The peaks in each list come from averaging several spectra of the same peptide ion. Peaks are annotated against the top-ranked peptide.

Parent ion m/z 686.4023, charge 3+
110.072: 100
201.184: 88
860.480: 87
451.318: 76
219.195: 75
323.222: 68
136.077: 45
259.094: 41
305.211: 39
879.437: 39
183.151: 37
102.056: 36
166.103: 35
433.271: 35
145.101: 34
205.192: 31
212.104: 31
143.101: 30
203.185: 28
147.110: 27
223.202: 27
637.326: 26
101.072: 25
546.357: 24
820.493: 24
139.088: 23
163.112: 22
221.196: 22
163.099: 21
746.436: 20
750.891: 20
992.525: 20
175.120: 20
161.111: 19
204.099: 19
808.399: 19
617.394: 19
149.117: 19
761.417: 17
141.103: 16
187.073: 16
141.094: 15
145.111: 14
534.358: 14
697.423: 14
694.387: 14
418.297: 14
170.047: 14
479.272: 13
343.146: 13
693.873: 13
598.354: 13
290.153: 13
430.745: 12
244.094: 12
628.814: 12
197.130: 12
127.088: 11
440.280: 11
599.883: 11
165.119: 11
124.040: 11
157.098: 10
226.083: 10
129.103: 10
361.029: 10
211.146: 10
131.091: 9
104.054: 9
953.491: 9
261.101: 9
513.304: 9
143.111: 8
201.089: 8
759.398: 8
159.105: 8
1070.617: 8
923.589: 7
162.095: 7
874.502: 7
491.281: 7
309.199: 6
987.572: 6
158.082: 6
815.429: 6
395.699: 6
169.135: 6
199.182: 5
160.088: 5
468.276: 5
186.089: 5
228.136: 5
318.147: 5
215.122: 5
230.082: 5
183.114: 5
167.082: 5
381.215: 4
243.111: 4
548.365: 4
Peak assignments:
451.318: y1
598.354: y2
761.417: y3
381.215: y3^2
874.502: y4
433.271: b1
546.357: b2
617.394: b3
746.436: b4
860.480: b5
1070.617: b7
534.358: y2-CH4SO
697.423: y3-CH4SO
923.589: y5-CH4SO
101.072: imm. Q
102.056: imm. E
104.054: imm. M
136.077: imm. Y
305.211: whole tag
Likeliest peptide: (itraq8)-QIAENPILLYM(ox)K(itraq8)
Reliability: confident, 99%
Other contenders: none
Modifications: an iTRAQ 8-plex tag on the N-terminus, oxidation on M11 and an iTRAQ 8-plex tag on K12
Elemental formula: C80[13C]14H157N21[15N]2O25S
Intensity explained: 26%
Cleavages seen: 10 of 11
Protein's organism: Escherichia coli
Order not fixed by the main ion series: P6-I7

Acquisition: Sample from Escherichia coli. Peptide fragmentation: HCD.